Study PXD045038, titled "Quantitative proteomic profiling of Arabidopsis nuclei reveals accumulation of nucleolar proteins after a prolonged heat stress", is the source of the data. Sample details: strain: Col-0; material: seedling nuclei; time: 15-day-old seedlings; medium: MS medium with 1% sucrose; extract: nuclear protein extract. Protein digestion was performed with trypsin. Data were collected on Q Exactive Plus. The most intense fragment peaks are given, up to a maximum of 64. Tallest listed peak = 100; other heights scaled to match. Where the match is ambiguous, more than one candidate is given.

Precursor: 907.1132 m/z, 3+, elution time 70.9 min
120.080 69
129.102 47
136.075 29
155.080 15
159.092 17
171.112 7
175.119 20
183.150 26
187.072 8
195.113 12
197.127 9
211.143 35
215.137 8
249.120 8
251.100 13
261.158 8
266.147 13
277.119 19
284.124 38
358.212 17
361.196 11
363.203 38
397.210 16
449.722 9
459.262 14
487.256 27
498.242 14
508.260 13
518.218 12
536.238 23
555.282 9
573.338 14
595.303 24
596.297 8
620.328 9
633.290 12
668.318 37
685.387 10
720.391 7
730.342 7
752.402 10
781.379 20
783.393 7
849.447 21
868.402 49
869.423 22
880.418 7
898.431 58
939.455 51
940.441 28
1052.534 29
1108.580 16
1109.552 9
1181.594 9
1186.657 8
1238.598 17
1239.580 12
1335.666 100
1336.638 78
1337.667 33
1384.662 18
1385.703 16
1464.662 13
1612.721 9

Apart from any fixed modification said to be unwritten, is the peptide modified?
No, nothing to report.

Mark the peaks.
175.12 y1 +R, 361.20 y2 +W, 508.26 y3 +F, 595.30 y4 +S, 781.38 y5 +W, 868.40 y6 +S, 939.46 y7 +A, 1052.53 y8 +L, 1181.59 y9 +E, 1238.60 y10 +G, 1335.67 y11 +P, 668.32 y11++, 1464.66 y12 +E, 536.24 b4, 633.29 b5 +P, 730.34 b6 +P, 898.43 b8 +PA, 449.72 b8++, 498.24 b9++ +P, 1108.58 b10 +L, 1384.66 b12 +FE, 518.22 b4-H2O, 880.42 b8-H2O, 251.10 a2, 155.08 int PG, 183.15 int PL-CO, 187.07 int GE, 195.11 int PP, 211.14 int PL, 261.16 int LF, 277.12 int FE, 284.12 int EPG, 358.21 int PLF, 363.20 int PPPA, 397.21 int PGEL, 487.26 int PLFE, 555.28 int PGELAS, 573.34 int PPPAPL, 120.08 F immonium, 136.08 Y immonium, 159.09 W immonium

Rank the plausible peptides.
DYKEPPPAPLFEPGELASWSFWR
Est. probability: 99%
Could also be: none

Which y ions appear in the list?
y1, y2, y3, y4, y5, y6, y7, y8, y9, y10, y11 and y12.

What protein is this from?
Aquaporin PIP1-2 (PIP1-2, Q06611), residues 30 to 52 (shared; other genes: 2).

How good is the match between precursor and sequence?
Calculated m/z 907.1112 implies an error of +2.2 ppm.

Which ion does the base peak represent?
The identity of the m/z 1335.666 peak is y11: the last 11 residues (PGELASWSFWR), charge 1+.